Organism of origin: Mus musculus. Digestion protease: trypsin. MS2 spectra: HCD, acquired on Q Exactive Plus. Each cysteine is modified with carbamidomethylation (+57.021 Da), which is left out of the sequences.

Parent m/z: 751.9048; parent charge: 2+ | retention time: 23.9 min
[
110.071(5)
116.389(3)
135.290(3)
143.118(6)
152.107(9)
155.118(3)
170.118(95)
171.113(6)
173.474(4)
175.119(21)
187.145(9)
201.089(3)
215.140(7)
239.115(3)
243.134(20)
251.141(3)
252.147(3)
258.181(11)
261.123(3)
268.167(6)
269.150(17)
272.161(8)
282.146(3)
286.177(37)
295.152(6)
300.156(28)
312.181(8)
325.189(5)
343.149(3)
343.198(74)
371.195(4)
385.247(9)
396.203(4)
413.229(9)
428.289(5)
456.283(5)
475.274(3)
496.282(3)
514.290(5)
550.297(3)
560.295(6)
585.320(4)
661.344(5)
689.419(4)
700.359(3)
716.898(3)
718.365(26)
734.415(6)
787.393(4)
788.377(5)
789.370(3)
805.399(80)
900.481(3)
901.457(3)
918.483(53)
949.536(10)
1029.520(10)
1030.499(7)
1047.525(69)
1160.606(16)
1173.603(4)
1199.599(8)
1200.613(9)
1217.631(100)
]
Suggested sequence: AK(hib)GLEISGTFTHR
ID confidence: fairly confident, 90%
PTMs: hydroxyisobutyrylation on K2
Chemical formula: C66H107N19O21
Theoretical neutral mass: 1501.7889 Da
Error: +4.1 ppm
Cleavages seen: 11 of 12
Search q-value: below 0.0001
Source protein: AP-2 complex subunit beta (Ap2b1, Q9DBG3)
Residues: 720-732
Observed mass: 1501.795 Da
Residues the ladder does not order: A1-K2
Identified fragments:
110.071  immonium H
143.118  internal-GL-CO
171.113  internal-GL
175.119  y1
215.140  internal-LE-CO
239.115  internal-TH
243.134  internal-LE
258.181  a2
268.167  b2-H2O
269.150  b2-NH3
272.161  internal-K(hib)G
282.146  internal-GLE-H2O
286.177  b2
295.152  y2-NH3
300.156  internal-GLE
312.181  y2
325.189  b3-H2O
343.198  b3
385.247  internal-K(hib)GL
396.203  y3-NH3
413.229  y3
428.289  a4
456.283  b4
514.290  internal-K(hib)GLE
560.295  y4
585.320  b5
661.344  y5
700.359  y6-H2O
718.365  y6
787.393  y7-H2O
788.377  y7-NH3
805.399  y7
901.457  y8-NH3
918.483  y8
1029.520  y9-H2O
1030.499  y9-NH3
1047.525  y9
1160.606  y10
1200.613  y11-NH3
1217.631  y11